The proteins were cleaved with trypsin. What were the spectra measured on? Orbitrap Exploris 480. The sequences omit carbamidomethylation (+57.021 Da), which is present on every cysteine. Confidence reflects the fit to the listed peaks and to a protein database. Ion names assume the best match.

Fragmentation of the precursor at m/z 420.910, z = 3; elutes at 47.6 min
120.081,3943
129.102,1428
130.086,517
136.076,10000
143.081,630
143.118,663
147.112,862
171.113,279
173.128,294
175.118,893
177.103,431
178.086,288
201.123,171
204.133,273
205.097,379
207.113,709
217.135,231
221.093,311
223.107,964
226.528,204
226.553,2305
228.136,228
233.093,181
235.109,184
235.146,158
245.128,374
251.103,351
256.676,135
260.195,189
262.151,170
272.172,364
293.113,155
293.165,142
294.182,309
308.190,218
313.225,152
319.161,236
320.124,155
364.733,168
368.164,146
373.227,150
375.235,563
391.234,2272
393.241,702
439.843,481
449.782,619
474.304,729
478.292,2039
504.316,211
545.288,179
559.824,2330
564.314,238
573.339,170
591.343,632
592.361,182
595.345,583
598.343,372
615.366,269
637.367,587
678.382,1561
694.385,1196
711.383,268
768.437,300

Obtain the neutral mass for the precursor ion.
1259.708 Da, the result of (m/z minus 1.00728) times 3.

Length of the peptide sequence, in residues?
Residue count: 12.

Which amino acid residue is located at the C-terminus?
R, arginine.

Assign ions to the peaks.
y1+ at 175.118 | y5+ at 615.366 | y5++ at 308.190 | y6++ at 364.733 | y7++ at 393.241 | y8++ at 449.782 | y9++ at 478.292 | y10++ at 559.824 | y11++ at 595.345 | b2+ at 143.081 | y5-NH3+ at 598.343 | int GL-CO at 143.118 | int GL at 171.113 | int AY-CO at 207.113 | int YG at 221.093 | int IN at 228.136 | int AY at 235.109 | immonium Y at 136.076

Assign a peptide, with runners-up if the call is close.
AAYGLGIINGRR [99%]

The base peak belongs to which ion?
Assignment for m/z 136.076: immonium Y, i.e. the immonium ion of tyrosine.

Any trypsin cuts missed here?
1 found, after R11.

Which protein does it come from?
peptidoglycan glycosyltransferase (CBS1_03150, A0ABX5QR04), residues 313 to 324.

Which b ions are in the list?
b2.